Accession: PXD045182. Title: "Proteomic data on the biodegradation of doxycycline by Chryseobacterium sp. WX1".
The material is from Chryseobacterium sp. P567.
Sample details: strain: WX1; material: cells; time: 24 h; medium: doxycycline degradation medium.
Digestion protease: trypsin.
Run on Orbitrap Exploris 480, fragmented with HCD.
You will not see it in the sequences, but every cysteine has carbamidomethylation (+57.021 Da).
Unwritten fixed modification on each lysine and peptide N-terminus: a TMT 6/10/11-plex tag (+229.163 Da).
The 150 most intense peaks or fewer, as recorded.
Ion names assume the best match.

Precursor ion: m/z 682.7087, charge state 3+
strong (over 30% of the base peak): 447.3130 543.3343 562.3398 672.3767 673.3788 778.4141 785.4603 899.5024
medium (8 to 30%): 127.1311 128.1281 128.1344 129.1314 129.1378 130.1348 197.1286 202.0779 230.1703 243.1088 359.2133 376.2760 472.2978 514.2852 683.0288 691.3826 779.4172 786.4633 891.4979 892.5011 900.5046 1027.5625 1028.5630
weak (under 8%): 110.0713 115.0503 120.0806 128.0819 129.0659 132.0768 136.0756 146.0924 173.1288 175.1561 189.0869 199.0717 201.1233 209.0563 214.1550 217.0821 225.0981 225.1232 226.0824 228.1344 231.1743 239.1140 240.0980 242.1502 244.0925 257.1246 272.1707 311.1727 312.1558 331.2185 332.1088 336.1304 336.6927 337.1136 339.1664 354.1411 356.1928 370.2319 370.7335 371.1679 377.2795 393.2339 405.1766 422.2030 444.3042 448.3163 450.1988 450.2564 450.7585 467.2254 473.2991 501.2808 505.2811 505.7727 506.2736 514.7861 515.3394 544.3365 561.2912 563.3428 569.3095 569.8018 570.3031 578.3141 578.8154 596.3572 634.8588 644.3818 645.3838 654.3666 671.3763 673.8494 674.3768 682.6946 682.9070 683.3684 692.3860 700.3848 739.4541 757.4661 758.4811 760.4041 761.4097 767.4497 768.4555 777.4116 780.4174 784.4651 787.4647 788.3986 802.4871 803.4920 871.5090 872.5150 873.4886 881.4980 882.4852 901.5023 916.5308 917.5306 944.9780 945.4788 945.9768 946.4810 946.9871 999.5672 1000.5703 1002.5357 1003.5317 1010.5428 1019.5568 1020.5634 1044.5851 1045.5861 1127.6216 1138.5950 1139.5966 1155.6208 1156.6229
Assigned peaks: 376.2760: y1+ +K; 447.3130: y2+ +A; 562.3398: y3+ +D; 691.3826: y4+ +E; 778.4141: y5+ +S; 891.4979: y6+ +I; 1019.5568: y7+ +Q; 359.2133: b1+ +E; 472.2978: b2+ +L; 543.3343: b3+ +A; 672.3767: b4+ +E; 785.4603: b5+ +L; 899.5024: b6+ +N; 1027.5625: b7+ +Q; 1155.6208: b8+ +Q; 760.4041: y5-H2O+; 873.4886: y6-H2O+; 1002.5357: y7-NH3+; 501.2808: y7-H2O++; 654.3666: b4-H2O+; 767.4497: b5-H2O+; 881.4980: b6-H2O+; 882.4852: b6-NH3+; 1010.5428: b7-NH3+; 1138.5950: b8-NH3+; 331.2185: a1+; 444.3042: a2+; 515.3394: a3+; 644.3818: a4+; 757.4661: a5+; 871.5090: a6+; 999.5672: a7+; 1127.6216: a8+; 173.1288: internal IS-CO; 189.0869: internal SE-CO; 199.0717: internal SE-H2O; 201.1233: internal IS; 214.1550: internal QI-CO; 217.0821: internal SE; 228.1344: internal LN; 242.1502: internal QI; 243.1088: internal NQ; 257.1246: internal QQ; 332.1088: internal SED; 356.1928: internal LNQ; 371.1679: internal NQQ; 230.1703: whole tag; 127.1311: tag reporter; 128.1281: tag reporter; 128.1344: tag reporter; 129.1314: tag reporter; 129.1378: tag reporter; 130.1348: tag reporter; 231.1743: whole tag M+1; 377.2795: y1+ M+1; 448.3163: y2+ M+1; 473.2991: b2+ M+1; 544.3365: b3+ M+1; 563.3428: y3+ M+1; 645.3838: a4+ M+1; 673.3788: b4+ M+1; 674.3768: b4+ M+2; 692.3860: y4+ M+1; 761.4097: y5-H2O+ M+1; 768.4555: b5-H2O+ M+1; 779.4172: y5+ M+1; 780.4174: y5+ M+2; 786.4633: b5+ M+1; 787.4647: b5+ M+2; 872.5150: a6+ M+1; 892.5011: y6+ M+1; 900.5046: b6+ M+1; 901.5023: b6+ M+2; 1000.5703: a7+ M+1; 1003.5317: y7-NH3+ M+1; 1020.5634: y7+ M+1; 1028.5630: b7+ M+1; 1139.5966: b8-NH3+ M+1; 1156.6229: b8+ M+1
Rank 1: ELAELNQQISEDAK (confident)
PTMs: only the fixed ones
Formula: C82[13C]8H150N20[15N]2O31
Precursor mass error: -0.2 ppm
Explained intensity: 80%
Backbone bonds with an ion: 13 of 13
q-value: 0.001
Stretches of unproven order: none